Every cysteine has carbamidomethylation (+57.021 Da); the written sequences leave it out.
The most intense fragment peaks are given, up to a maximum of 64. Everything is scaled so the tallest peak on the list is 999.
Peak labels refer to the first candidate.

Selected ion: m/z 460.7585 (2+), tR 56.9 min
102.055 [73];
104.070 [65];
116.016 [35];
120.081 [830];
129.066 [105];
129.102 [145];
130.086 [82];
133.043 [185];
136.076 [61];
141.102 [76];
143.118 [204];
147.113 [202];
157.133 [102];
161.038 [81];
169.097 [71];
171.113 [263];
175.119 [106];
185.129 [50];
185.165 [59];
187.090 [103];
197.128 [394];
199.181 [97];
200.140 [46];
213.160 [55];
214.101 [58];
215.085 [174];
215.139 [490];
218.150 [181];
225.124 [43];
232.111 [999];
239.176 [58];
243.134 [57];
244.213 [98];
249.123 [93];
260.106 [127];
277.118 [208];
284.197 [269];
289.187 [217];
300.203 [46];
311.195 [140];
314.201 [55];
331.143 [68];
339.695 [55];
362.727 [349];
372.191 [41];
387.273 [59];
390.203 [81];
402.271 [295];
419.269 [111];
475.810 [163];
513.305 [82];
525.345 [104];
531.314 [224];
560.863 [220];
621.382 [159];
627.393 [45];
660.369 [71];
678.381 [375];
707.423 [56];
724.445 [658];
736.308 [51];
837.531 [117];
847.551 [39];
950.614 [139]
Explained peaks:
| m/z | ion |
|---|---|
| 147.113 | y1+ |
| 218.150 | y2+ |
| 289.187 | y3+ |
| 402.271 | y4+ |
| 531.314 | y5+ |
| 678.381 | y6+ |
| 339.695 | y6++ |
| 243.134 | b2+ |
| 390.203 | b3+ |
| 129.102 | y1-H2O+ |
| 130.086 | y1-NH3+ |
| 200.140 | y2-H2O+ |
| 513.305 | y5-H2O+ |
| 660.369 | y6-H2O+ |
| 225.124 | b2-H2O+ |
| 372.191 | b3-H2O+ |
| 102.055 | a1+ |
| 215.139 | a2+ |
| 120.081 | F immonium |
Match: EIFELAAK
Probability correct: 99%
Theoretical neutral mass: 919.5015 Da; Precursor mass error: +1.0 ppm; Matched intensity: 35%; Bonds covered: 6 of 7; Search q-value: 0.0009; Species: Entamoeba histolytica; Precursor neutral mass: 919.502 Da; Residues whose order the peaks leave open: E1-I2

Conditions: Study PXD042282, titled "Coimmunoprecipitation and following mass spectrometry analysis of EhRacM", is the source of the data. Biological source: Entamoeba histolytica HM-1:IMSS. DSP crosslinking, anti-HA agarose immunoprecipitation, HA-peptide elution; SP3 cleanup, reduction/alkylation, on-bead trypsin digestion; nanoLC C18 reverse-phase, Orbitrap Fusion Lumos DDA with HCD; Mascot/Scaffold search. The protease here was trypsin. Acquisition instrument: Orbitrap Fusion Lumos.